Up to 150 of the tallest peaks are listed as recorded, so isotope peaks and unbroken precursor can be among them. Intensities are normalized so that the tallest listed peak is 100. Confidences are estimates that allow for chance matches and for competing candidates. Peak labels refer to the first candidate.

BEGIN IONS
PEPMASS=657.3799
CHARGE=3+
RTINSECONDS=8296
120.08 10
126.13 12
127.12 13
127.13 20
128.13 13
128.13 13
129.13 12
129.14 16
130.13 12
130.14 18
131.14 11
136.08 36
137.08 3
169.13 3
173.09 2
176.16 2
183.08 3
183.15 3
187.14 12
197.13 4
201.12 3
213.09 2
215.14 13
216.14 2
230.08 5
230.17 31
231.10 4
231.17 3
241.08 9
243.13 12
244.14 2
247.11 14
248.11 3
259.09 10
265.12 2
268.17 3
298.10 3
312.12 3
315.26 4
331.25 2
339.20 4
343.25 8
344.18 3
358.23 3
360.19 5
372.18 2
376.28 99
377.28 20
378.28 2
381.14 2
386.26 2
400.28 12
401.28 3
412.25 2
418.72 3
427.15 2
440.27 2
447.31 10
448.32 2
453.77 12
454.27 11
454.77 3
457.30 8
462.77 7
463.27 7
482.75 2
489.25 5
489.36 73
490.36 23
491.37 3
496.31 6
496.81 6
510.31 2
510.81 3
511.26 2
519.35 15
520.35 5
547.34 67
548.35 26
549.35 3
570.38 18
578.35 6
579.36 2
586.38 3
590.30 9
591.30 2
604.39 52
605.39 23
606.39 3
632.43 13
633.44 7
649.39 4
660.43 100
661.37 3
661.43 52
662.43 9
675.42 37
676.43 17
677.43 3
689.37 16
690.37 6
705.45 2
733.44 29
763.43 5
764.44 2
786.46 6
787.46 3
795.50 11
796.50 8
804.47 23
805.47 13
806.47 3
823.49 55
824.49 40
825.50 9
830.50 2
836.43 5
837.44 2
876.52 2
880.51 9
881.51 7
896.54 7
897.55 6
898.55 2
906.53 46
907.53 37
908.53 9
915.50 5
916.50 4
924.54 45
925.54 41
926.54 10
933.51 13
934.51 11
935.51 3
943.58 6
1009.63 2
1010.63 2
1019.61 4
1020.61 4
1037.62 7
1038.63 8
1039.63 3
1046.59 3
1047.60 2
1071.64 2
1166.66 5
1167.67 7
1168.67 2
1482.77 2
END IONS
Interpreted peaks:
imm. F: 120.08
reporter: 126.13
reporter: 127.12
reporter: 127.13
reporter: 128.13
reporter: 128.13
reporter: 129.13
reporter: 129.14
reporter: 130.13
reporter: 130.14
reporter: 131.14
imm. Y: 136.08
imm. Y+i: 137.08
internal TL-CO: 187.14
internal TL-H2O: 197.13
internal TL: 215.14
internal TL+i: 216.14
intact tag: 230.17
internal EE-CO: 231.10
intact tag+i: 231.17
internal EE-H2O: 241.08
internal LE: 243.13
internal LE+i: 244.14
internal YT-H2O: 247.11
internal YT-H2O+i: 248.11
internal EE: 259.09
internal YT: 265.12
a(1): 315.26
b(1): 343.25
internal TLE: 344.18
internal LEE: 372.18
y(1): 376.28
y(1)+i: 377.28
y(1)+2i: 378.28
b(2): 400.28
b(2)+i: 401.28
y(2): 489.36
y(2)+i: 490.36
y(2)+2i: 491.37
a(3): 519.35
a(3)+i: 520.35
b(3): 547.34
b(3)+i: 548.35
b(3)+2i: 549.35
y(3)-H2O: 586.38
y(3): 604.39
y(3)+i: 605.39
y(3)+2i: 606.39
a(4): 632.43
a(4)+i: 633.44
b(4): 660.43
b(4)+i: 661.43
b(4)+2i: 662.43
y(4): 675.42
y(4)+i: 676.43
y(4)+2i: 677.43
y(5)-H2O: 786.46
y(5)-H2O+i: 787.46
a(5): 795.50
a(5)+i: 796.50
y(5): 804.47
y(5)+i: 805.47
y(5)+2i: 806.47
b(5): 823.49
b(5)+i: 824.49
b(5)+2i: 825.50
a(6): 896.54
a(6)+i: 897.55
a(6)+2i: 898.55
b(6)-H2O: 906.53
b(6)-H2O+i: 907.53
b(6)-H2O+2i: 908.53
y(6)-H2O: 915.50
y(6)-H2O+i: 916.50
b(6): 924.54
b(6)+i: 925.54
b(6)+2i: 926.54
y(6): 933.51
y(6)+i: 934.51
y(6)+2i: 935.51
a(7): 1009.63
a(7)+i: 1010.63
b(7)-H2O: 1019.61
b(7)-H2O+i: 1020.61
b(7): 1037.62
b(7)+i: 1038.63
b(7)+2i: 1039.63
y(7): 1046.59
y(7)+i: 1047.60
b(8): 1166.66
b(8)+i: 1167.67
b(8)+2i: 1168.67
Match: [TMT6plex]-LGFLYTLEEADIK[TMT6plex], confident
Formula: C87[13C]8H150N16[15N]2O26 | Mass error: +0.0 ppm | Intensity explained: 84% | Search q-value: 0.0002 | Protein: Multiple inositol polyphosphate phosphatase 1 (Mipp1, Q9VV72) | Protein positions: 244-256 | Protein's organism: Drosophila melanogaster | Neutral mass: 1969.118 Da | Order not shown by the fragments: none

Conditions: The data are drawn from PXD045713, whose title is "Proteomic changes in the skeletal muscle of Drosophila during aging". Source organism: Drosophila melanogaster. Sample details: run type: fraction series; strain: w1118; material: thorax (skeletal muscle), male; mixed conditions: age 1 week and 8 weeks; fraction: 8. enzyme=trypsin. Spectra were recorded on Orbitrap Fusion using HCD fragmentation.